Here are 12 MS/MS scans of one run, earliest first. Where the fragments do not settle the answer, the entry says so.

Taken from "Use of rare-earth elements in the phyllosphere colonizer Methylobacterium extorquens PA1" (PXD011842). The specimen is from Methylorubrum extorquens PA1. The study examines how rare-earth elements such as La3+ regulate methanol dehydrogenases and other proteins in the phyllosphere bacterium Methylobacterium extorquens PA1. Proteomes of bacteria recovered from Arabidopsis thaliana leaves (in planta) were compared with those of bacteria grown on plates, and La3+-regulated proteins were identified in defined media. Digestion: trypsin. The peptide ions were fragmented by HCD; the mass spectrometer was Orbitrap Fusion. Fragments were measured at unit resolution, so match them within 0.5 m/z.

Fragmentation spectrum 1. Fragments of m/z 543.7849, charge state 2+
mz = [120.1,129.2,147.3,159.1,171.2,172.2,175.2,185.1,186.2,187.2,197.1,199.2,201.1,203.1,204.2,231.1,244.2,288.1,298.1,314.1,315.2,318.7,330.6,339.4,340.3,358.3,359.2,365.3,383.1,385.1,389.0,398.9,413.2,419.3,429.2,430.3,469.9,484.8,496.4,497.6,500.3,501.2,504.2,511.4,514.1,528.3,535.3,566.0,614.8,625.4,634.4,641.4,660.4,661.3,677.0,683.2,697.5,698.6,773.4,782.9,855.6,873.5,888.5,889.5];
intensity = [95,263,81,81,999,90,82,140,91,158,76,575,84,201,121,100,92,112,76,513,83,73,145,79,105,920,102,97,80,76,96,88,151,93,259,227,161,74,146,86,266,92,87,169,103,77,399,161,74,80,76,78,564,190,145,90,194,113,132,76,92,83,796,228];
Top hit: VVDLC[Carbamidomethyl]AAPGGK
Probability correct: 99%
Other candidates: nothing close
Interpreted peaks:
171.2 a2
358.3 y4
888.5 y9
199.2 b2
660.4 y7
314.1 b3
500.3 y6
129.2 y1-18
429.2 y5
889.5 y9 13C
661.3 y7 13C
773.4 y8
204.2 y2
340.3 y4-18
359.2 y4 13C
244.2 y3-17
501.2 y6 13C
641.4 b6-17

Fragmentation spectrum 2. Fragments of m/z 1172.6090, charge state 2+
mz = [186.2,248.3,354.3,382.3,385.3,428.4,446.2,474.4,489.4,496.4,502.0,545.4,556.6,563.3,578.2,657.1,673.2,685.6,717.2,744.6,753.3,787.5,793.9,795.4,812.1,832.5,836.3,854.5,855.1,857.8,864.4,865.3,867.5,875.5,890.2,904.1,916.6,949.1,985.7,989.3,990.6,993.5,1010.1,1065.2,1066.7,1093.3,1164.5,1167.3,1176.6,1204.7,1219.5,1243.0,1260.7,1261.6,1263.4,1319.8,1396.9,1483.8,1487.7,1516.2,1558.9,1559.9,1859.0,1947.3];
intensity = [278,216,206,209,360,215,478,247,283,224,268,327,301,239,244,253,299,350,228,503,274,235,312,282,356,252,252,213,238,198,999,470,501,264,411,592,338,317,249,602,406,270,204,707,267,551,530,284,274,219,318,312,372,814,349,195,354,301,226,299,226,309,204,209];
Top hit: KVTASDAIAQVGTISANGDAEIGR
Probability correct: 90%
Other candidates: nothing close
Taxon: Methylorubrum extorquens
Interpreted peaks:
989.3 y10
1164.5 precursor-17^2
744.6 y15^2
1260.7 y13
545.4 y5
673.2 b7
1066.7 b11-18
985.7 b10
474.4 y4
717.2 y7
1487.7 y15
1558.9 y16
382.3 b4-18
857.8 b9

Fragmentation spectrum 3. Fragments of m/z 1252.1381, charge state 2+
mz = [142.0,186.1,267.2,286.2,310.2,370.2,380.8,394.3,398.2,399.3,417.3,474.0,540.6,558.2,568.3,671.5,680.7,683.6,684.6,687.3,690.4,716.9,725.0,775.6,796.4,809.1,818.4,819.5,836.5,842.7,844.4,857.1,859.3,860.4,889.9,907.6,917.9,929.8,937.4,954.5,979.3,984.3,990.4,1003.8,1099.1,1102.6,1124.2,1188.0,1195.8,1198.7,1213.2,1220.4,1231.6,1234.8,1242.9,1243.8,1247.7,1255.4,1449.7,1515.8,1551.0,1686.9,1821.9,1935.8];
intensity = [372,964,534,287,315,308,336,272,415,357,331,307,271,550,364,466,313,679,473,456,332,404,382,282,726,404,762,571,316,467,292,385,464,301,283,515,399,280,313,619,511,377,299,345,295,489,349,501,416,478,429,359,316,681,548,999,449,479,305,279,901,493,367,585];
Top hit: GKVIGIDLGTTNSC[Carbamidomethyl]VAVMEGTQPR
Probability correct: 99%
Other candidates: nothing close
Taxon: Methylorubrum extorquens
Interpreted peaks:
186.1 b2
818.4 y7
796.4 b8
954.5 b10
1935.8 y18
558.2 y5
1242.9 precursor-18^2
267.2 b3-18
687.3 y6
1247.7 y11
398.2 b4
725.0 y13^2
568.3 b6
836.5 b9-17
370.2 a4
775.6 y14^2
1515.8 b15

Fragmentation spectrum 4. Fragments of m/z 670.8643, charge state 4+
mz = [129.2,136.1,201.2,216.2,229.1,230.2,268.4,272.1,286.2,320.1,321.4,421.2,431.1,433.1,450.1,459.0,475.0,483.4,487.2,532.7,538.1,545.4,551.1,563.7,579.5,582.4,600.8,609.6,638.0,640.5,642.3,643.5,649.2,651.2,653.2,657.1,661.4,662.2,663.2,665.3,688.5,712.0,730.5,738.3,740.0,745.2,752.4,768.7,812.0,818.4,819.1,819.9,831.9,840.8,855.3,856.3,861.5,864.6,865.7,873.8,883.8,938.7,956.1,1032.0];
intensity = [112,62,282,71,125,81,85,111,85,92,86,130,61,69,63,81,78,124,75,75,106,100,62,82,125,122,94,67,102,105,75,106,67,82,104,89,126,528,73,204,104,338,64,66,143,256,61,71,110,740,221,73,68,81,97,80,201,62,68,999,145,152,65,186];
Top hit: VEGYVASTKPLSYQGTLIDDIRVR
Probability correct: 99%
Other candidates: nothing close
Interpreted peaks:
873.8 y15^2
818.4 y22^3
712.0 y19^3
201.2 a2
1032.0 y18^2
421.2 a4
579.5 y10^2
229.1 b2
643.5 y11^2
688.5 b7-18 or y18^3
286.2 b3
768.7 y13^2
136.1 imm(Y)
864.6 y15-18^2
431.1 b4-18

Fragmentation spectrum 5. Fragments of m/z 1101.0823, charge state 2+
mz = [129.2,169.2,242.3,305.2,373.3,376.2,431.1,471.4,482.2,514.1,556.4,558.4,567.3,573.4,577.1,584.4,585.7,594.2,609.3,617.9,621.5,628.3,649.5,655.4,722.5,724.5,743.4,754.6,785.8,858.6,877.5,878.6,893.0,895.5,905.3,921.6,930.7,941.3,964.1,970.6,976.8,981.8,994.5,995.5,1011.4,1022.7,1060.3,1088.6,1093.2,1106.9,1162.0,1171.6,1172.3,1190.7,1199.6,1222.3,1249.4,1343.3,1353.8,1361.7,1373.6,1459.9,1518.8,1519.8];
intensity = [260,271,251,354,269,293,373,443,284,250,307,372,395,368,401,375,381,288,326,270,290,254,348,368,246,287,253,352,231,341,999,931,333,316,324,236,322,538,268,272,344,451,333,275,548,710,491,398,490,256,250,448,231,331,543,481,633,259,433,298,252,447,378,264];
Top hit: LALGGTAVGTGINAQPGFAEASAK
Probability correct: 90%
Other candidates: nothing close
Taxon: Methylorubrum extorquens
Interpreted peaks:
877.5 y9
1518.8 y16
584.4 b7
305.2 y3
1190.7 y12
895.5 y19^2
376.2 y4
1519.8 y16 13C
129.2 y1-18
722.5 b9-18

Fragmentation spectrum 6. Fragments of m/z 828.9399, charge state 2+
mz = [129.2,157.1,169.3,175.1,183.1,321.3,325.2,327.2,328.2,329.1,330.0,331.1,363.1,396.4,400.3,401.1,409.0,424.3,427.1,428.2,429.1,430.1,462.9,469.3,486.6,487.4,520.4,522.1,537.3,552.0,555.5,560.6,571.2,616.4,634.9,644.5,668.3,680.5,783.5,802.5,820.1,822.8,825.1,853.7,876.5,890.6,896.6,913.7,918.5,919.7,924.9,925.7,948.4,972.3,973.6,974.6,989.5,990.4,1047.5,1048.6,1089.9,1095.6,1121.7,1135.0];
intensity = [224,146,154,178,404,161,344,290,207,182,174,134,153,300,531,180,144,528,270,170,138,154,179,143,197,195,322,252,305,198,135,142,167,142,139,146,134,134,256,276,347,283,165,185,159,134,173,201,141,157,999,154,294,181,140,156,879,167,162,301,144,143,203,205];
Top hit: PINVLMPALSPTM[Oxidation]EK
Probability correct: 70%
Other candidates: PINVLM[Oxidation]PALSPTMEK (15%)
Interpreted peaks for the leading candidate:
989.5 y9
424.3 b4
183.1 a2
820.1 precursor-18^2
325.2 b3
520.4 b5-17
537.3 b5
990.4 y9 13C
668.3 b6

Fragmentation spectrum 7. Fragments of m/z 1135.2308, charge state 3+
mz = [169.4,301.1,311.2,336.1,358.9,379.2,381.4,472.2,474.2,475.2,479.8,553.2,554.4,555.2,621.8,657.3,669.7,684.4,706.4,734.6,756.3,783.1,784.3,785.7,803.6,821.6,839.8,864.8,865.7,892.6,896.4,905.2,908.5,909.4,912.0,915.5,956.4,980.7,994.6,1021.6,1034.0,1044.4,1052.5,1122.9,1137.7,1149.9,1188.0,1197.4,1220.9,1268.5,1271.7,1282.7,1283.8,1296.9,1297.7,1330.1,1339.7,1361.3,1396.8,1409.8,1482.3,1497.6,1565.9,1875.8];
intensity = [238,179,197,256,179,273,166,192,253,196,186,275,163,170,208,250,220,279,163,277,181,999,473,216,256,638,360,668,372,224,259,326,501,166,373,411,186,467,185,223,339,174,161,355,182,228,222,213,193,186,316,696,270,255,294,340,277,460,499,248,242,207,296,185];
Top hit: SLNQQLEQAREQAQSQPAGGGGFLSSIFGGGQR
Probability correct: 90%
Other candidates: nothing close
Interpreted peaks:
783.1 y17^2
1282.7 y13
864.8 y26^3
821.6 y8
908.5 y9
1396.8 y15
1297.7 b11
684.4 b6
734.6 y16^2
1339.7 y14
1283.8 y13 13C
474.2 y5
1021.6 y10
311.2 y6^2
994.6 b9-18
909.4 y9 13C
1052.5 b20-18^2

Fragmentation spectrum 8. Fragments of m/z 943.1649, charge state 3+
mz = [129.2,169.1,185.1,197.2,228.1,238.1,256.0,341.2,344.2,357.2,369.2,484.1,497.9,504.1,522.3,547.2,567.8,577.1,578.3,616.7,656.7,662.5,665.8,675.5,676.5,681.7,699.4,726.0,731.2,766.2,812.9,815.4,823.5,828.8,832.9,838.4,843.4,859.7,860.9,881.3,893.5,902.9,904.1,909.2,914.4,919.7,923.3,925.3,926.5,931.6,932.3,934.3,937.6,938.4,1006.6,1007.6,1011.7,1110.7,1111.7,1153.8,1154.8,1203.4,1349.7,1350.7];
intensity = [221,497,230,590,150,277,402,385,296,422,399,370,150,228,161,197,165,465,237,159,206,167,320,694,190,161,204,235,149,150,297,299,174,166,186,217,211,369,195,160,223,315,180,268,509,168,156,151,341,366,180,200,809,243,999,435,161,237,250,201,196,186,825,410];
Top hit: VKVQTDAATPVPSAIPVFPAANWYER
Probability correct: 90%
Other candidates: nothing close
Taxon: Methylorubrum extorquens
Interpreted peaks:
1006.6 y8
1349.7 y11
937.6 precursor-18^3
675.5 y11^2
914.4 b9
1007.6 y8 13C
1350.7 y11 13C
859.7 y15^2
909.2 y16^2 or y7
1110.7 b11
838.4 y6
1011.7 b10
228.1 b2

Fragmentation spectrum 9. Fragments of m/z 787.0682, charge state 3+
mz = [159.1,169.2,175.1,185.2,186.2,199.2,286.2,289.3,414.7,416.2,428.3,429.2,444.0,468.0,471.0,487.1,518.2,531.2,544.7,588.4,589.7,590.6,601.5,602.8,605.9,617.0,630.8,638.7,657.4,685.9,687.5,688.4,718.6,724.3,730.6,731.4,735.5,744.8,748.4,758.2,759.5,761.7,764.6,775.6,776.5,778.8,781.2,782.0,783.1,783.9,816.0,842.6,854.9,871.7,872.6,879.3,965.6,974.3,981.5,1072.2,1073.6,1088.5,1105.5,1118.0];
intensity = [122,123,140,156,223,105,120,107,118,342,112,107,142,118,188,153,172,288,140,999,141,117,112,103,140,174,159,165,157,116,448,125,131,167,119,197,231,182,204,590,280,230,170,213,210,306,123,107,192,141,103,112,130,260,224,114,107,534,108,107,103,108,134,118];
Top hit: NFGQEAEVTEVGQVLAVGDGIAR
Probability correct: 90%
Other candidates: nothing close
Taxon: Methylorubrum extorquens
Interpreted peaks:
588.4 y6
758.2 y8
687.5 y7
416.2 y4
531.2 y5
871.7 y9
744.8 b14^2
175.1 y1
1105.5 b10
688.4 y7 13C
781.2 precursor-18^3
1088.5 b10-17
602.8 b11^2

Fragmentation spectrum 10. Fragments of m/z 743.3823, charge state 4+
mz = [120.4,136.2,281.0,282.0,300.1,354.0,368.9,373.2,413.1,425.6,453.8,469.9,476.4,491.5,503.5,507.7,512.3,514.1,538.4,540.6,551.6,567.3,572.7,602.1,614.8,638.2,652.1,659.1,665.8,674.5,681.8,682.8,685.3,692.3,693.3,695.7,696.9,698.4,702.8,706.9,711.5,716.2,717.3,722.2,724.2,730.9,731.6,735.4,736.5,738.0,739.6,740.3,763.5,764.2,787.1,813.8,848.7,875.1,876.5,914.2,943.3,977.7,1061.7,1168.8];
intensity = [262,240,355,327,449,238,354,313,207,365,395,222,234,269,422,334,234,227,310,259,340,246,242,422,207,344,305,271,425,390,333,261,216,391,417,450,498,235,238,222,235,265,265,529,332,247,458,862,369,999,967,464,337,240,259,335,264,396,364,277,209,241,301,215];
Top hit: VAAQAVPVIGALGGAAVNAAFMDHFQSMAR
Probability correct: 90%
Other candidates: nothing close
Taxon: Methylorubrum extorquens
Interpreted peaks:
739.6 y6
665.8 y19^3
876.5 y7
763.5 y13^2
1061.7 y21^2
848.7 y15^2
120.4 imm(F)
540.6 b6
977.7 b11

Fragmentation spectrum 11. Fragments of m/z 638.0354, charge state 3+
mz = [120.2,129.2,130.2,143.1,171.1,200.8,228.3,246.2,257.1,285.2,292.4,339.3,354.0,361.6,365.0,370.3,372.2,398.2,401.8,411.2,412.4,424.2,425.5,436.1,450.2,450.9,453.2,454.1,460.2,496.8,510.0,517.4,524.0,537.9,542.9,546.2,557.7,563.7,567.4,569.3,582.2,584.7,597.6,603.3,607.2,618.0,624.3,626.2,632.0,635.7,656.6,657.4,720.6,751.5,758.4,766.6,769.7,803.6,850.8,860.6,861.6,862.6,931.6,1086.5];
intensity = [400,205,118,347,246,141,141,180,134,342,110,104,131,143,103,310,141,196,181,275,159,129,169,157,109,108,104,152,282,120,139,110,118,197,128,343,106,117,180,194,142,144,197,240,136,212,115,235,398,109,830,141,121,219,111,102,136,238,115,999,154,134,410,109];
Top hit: GLNSVLGAGVLAGFPVVDVK
Probability correct: 99%
Other candidates: nothing close
Taxon: Methylorubrum extorquens
Interpreted peaks:
860.6 y8
656.6 y6
931.6 y9
120.2 imm(F)
632.0 precursor-18^3
143.1 a2
285.2 b3
460.2 y4
171.1 b2
803.6 y7
751.5 b9-18
129.2 y1-18
246.2 y2
567.4 b6-17
861.6 y8 13C
228.3 y2-18
372.2 b4
657.4 y6 13C
257.1 a3
624.3 b7-17

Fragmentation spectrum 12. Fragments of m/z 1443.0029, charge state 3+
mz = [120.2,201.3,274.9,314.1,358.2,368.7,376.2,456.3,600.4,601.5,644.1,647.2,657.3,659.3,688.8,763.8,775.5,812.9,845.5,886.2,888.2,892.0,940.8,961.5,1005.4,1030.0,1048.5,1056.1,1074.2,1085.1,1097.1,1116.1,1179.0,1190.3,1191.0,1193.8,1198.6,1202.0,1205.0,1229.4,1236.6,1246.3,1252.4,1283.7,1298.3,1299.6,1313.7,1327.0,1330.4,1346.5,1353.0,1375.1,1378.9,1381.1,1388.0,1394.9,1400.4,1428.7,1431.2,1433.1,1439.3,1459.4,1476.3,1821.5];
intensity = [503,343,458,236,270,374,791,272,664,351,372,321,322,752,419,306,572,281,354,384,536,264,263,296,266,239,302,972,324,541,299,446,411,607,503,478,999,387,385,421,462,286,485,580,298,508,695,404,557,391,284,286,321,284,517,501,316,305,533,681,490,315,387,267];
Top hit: FVEFYGPGLDDMPVADRATISNMAPEYGATC[Carbamidomethyl]GFFPIDQK
Probability correct: 60%
Other candidates: nothing close
Interpreted peaks:
1198.6 b22^2
376.2 b3
600.4 y5
1283.7 y11
1299.6 b24^2
120.2 imm(F)
601.5 y5 13C
1381.1 y25^2
358.2 b3-18
1821.5 y34^2
1030.0 y28^3